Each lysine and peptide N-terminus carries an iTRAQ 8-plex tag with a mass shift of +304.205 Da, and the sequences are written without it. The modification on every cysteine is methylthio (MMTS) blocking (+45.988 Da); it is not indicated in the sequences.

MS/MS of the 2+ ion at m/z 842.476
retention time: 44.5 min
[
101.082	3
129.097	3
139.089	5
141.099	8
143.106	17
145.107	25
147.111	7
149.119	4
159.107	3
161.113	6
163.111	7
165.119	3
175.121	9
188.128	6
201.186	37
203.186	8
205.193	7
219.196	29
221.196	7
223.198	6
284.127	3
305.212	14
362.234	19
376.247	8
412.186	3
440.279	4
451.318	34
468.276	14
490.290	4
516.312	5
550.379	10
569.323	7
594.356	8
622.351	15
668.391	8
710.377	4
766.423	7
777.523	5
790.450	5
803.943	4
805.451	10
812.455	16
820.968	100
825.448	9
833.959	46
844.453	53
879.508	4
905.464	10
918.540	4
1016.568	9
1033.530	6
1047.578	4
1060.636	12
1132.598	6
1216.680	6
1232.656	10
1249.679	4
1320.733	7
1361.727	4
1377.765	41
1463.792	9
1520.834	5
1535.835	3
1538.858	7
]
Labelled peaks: cleaved tag at 305.212, a1 at 440.279, y1 at 451.318, b1 at 468.276, b2 at 569.323, b3 at 668.391, y4 at 766.423, b4 at 805.451, p-NH3(2+) at 833.959, y5 at 879.508, b5 at 918.540, y6 at 1016.568, b6 at 1047.578, y8 at 1216.680
Top hit: YTVHIEADK
Certainty: very high
Other contenders: -
PTMs: only the fixed ones
Theoretical neutral mass: 1682.9453 Da
Explained intensity: 22%
Probable second peptide in the scan: GPYPADQVVK [z=2] - b3 at 622.351, b6 at 905.464, b7 at 1033.530, y7 at 1060.636, b8 at 1132.598

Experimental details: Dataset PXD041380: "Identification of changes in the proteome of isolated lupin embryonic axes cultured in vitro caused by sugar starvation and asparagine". Species in the dataset: Lupinus albus and Lupinus mutabilis. Conditions of this sample: material: embryonic axes; time: 96 h in vitro culture; medium: Heller medium. The peptides result from digestion with trypsin. MS used: Q Exactive.